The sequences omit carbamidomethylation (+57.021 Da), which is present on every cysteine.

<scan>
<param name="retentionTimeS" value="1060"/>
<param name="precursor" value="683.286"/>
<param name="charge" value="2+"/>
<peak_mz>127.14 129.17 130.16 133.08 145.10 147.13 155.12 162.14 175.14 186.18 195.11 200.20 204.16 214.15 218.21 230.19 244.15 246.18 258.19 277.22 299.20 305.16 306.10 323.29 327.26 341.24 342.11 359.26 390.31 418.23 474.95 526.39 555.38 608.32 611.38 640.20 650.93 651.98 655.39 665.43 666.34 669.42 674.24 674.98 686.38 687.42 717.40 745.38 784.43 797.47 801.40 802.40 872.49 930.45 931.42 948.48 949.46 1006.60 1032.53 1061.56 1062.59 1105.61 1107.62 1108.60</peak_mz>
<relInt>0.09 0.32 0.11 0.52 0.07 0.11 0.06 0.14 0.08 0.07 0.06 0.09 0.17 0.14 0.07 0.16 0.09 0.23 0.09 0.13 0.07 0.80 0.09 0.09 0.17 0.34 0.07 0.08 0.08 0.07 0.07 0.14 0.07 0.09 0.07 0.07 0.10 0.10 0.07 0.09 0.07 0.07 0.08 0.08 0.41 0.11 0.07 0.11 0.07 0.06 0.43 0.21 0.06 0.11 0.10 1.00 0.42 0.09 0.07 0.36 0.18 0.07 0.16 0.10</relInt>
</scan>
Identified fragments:
* 147.13 = y1+
* 204.16 = y2+
* 341.24 = y3+
* 526.39 = y5+
* 686.38 = y6+
* 801.40 = y7+
* 948.48 = y8+
* 474.95 = y8++
* 1061.56 = y9+
* 611.38 = y10++
* 145.10 = b2+
* 305.16 = b3+
* 418.23 = b4+
* 129.17 = y1-H2O+
* 186.18 = y2-H2O+
* 323.29 = y3-H2O+
* 669.42 = y6-NH3+
* 784.43 = y7-NH3+
* 930.45 = y8-H2O+
* 127.14 = b2-H2O+
* 277.22 = a3+
* 390.31 = a4+
* 687.42 = y6+ iso1
* 802.40 = y7+ iso1
* 949.46 = y8+ iso1
* 1062.59 = y9+ iso1
Potential peptides:
1. SGCIFDCGQHGK, probability 99%
Modified residues: only the fixed ones | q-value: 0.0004 | Protein: Uncharacterized protein (A0A913YQI2) | Residues: 213-224 | Measured neutral mass: 1364.557 Da | Order not fixed by the main ion series: S1-G2, G8-Q9

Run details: Source species: Exaiptasia diaphana. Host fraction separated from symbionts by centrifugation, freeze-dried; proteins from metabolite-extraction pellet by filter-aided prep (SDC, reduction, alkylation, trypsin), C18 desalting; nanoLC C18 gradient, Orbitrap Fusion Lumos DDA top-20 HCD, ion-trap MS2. The sample: material: host tissue fraction (symbionts removed). Protease: trypsin. Instrument: Orbitrap Fusion Lumos, HCD. Fragment masses are of low resolution, good to about 0.5 m/z.